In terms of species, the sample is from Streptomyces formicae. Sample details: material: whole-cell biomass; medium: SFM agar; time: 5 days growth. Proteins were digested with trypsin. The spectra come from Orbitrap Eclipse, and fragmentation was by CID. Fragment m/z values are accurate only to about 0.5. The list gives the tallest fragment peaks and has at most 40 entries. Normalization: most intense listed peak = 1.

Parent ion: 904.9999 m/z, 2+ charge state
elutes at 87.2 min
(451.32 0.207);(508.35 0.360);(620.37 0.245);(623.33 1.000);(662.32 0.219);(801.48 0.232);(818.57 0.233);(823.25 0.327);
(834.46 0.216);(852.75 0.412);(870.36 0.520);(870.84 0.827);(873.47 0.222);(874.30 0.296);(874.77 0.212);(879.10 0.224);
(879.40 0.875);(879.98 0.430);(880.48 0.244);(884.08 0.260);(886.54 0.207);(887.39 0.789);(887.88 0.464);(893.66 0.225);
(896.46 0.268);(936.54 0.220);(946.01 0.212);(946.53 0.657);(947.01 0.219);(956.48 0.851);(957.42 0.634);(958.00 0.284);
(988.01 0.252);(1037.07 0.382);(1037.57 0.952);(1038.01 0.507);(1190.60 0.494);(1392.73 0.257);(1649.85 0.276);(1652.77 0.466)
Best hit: (+304.21)-LSDVVSLEGELSTR, 60%
Neutral mass: 1807.985 Da
Annotated peaks:
(451.32 0.207) ?;(508.35 0.360) ?;(620.37 0.245) b3;(623.33 1.000) ?;(662.32 0.219) y6;(801.48 0.232) b5-NH3;(818.57 0.233) b5;(823.25 0.327) ?;
(834.46 0.216) ?;(852.75 0.412) ?;(870.36 0.520) ?;(870.84 0.827) ?;(873.47 0.222) ?;(874.30 0.296) ?;(874.77 0.212) ?;(879.10 0.224) ?;
(879.40 0.875) ?;(879.98 0.430) ?;(880.48 0.244) ?;(884.08 0.260) ?;(886.54 0.207) y8-H2O;(887.39 0.789) b6-H2O or y8-NH3;(887.88 0.464) ?;(893.66 0.225) ?;
(896.46 0.268) ?;(936.54 0.220) ?;(946.01 0.212) ?;(946.53 0.657) ?;(947.01 0.219) ?;(956.48 0.851) ?;(957.42 0.634) ?;(958.00 0.284) ?;
(988.01 0.252) ?;(1037.07 0.382) ?;(1037.57 0.952) ?;(1038.01 0.507) ?;(1190.60 0.494) ?;(1392.73 0.257) ?;(1649.85 0.276) ?;(1652.77 0.466) ?